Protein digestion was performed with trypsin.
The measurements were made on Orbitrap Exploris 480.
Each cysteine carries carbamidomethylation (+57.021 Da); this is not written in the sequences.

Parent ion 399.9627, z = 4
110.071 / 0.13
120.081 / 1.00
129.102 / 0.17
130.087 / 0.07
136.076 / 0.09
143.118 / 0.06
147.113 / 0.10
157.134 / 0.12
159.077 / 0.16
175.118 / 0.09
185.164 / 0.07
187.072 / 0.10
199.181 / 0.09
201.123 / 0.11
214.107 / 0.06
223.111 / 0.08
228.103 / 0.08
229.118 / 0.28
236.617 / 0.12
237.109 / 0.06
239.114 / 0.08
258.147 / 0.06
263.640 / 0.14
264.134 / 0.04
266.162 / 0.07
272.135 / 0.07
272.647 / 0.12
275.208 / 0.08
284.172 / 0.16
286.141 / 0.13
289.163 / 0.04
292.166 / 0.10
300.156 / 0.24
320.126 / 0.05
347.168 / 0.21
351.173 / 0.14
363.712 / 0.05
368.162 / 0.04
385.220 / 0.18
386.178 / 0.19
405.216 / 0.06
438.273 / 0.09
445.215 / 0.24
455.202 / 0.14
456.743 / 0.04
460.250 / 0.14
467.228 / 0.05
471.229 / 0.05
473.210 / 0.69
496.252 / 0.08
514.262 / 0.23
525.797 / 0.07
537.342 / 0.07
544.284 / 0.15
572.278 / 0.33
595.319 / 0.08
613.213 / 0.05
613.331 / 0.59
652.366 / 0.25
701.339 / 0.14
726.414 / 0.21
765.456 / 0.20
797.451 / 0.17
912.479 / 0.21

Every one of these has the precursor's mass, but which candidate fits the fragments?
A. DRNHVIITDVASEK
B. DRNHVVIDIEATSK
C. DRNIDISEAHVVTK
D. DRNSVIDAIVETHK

DRNSVIDAIVETHK, candidate D. Matches (b and y ions) = 3 for A, 3 for B, 3 for C and 15 for D.

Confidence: almost certain
Ions assigned: 110.071 imm(H), 129.102 y(1)-H2O, 130.087 y(1)-NH3, 147.113 y(1), 159.077 int. DA-CO, 187.072 int. DA, 201.123 int. ID-CO, 228.103 b(4)-H2O++, 229.118 int. ID, 237.109 b(4)++, 239.114 int. TH, 266.162 y(2)-H2O, 272.135 b(2), 284.172 y(2), 300.156 int. IDA, 363.712 y(6)++, 385.220 y(3), 386.178 b(3), 445.215 a(4), 455.202 b(4)-H2O, 456.743 y(8)++, 467.228 int. VETH, 473.210 b(4), 496.252 y(4)-H2O, 514.262 y(4), 544.284 a(5), 572.278 b(5), 595.319 y(5)-H2O, 613.331 y(5), 726.414 y(6), 797.451 y(7), 912.479 y(8)